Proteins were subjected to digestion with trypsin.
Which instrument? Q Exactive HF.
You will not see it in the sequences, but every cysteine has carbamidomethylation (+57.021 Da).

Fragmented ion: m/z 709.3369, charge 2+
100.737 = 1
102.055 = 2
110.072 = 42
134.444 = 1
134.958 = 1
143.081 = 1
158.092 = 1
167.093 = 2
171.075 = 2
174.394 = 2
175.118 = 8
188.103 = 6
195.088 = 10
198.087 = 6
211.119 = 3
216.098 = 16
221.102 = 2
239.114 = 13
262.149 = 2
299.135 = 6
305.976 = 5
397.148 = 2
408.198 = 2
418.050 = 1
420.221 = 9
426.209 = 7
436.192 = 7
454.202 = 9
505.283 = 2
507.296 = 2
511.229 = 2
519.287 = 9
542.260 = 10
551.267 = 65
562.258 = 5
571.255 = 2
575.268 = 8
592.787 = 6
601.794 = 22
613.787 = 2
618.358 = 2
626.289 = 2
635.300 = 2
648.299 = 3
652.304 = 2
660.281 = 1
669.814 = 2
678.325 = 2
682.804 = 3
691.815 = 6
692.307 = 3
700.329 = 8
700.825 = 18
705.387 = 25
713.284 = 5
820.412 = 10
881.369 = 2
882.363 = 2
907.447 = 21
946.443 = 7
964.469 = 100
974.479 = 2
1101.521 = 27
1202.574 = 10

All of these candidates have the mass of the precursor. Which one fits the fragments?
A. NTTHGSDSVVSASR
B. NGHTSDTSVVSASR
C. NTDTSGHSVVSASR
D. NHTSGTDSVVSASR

It is A, NTTHGSDSVVSASR. Looking at matched b and y ions, we get 18 for A, 8 for B, 11 for C and 9 for D.

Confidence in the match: 99%
Fragment annotation: 964.469 is y10; 551.267 is y11^2; 110.072 is H immonium; 1101.521 is y11; 705.387 is y7; 601.794 is y12^2; 907.447 is y9; 700.825 is p-NH3^2; 216.098 is b2; 239.114 is int. TH; 542.260 is y11-H2O^2; 820.412 is y8; 1202.574 is y12; 195.088 is int. HG; 454.202 is b4; 519.287 is y5; 420.221 is y4; 175.118 is y1; 700.329 is p-H2O^2; 436.192 is b4-H2O; 426.209 is a4; 946.443 is y10-H2O; 198.087 is b2-H2O; 188.103 is a2; 299.135 is b3-H2O; 592.787 is y12-H2O^2; 713.284 is b7; 211.119 is int. TH-CO; 618.358 is y6; 262.149 is y2; 221.102 is int. TH-H2O; 882.363 is b9-NH3; 167.093 is int. HG-CO; 511.229 is b5; 652.304 is y13^2; 397.148 is int. HGSD; 881.369 is b9-H2O; 158.092 is y1-NH3